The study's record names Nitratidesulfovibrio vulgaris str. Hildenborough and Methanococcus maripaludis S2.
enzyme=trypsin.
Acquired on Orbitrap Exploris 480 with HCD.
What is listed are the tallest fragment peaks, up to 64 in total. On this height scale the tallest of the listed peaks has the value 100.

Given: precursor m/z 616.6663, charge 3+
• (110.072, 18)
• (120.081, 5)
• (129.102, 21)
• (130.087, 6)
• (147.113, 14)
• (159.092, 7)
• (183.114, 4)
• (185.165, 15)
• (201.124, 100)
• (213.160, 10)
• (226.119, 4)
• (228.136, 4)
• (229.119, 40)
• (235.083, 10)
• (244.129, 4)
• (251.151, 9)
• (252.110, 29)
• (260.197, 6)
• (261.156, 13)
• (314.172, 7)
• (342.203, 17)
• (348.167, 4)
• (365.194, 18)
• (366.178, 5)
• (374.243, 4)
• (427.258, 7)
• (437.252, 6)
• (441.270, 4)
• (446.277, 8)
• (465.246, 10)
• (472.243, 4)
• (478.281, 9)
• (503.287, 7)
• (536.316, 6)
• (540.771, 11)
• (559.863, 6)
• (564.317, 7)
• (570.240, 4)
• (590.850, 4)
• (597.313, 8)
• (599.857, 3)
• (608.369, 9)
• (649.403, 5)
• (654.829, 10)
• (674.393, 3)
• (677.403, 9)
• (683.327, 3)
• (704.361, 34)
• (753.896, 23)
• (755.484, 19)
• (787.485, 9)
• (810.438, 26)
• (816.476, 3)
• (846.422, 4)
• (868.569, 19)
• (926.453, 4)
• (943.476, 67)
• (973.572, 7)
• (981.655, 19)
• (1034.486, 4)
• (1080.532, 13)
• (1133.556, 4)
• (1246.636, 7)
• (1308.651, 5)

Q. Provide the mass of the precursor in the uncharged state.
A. Evaluating 3 × (m/z − 1.00728) gives 1846.977 Da.

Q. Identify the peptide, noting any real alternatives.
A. DILVVDLHPVEDEINK
Confidence: 0.99
Could also be: nothing close

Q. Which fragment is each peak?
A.
110.07 → immonium H
129.10 → y1-H2O
130.09 → y1-NH3
147.11 → y1
185.17 → LV-CO internal
201.12 → a2
213.16 → LV internal
228.14 → IN internal
229.12 → b2
244.13 → y2-NH3
251.15 → LH internal
261.16 → y2
314.17 → VVD internal
342.20 → b3
366.18 → DLH internal
374.24 → y3
427.26 → LVVD internal
441.27 → b4
465.25 → VDLH internal
472.24 → y8(2+)
503.29 → y4
540.77 → y9(2+)
570.24 → PVEDE internal
597.31 → y10(2+)
654.83 → y11(2+)
683.33 → PVEDEI internal
704.36 → y12(2+)
753.90 → y13(2+)
810.44 → y14(2+)
846.42 → y7
926.45 → y8-NH3
943.48 → y8
1080.53 → y9
1308.65 → y11
Likely also present: NHILPVIWLK/2 at m/z 616.88, with b2 252.11, y2 260.20, b3 365.19, y3 446.28, b4 478.28, y6 755.48, b7 787.49, y7 868.57, y8 981.66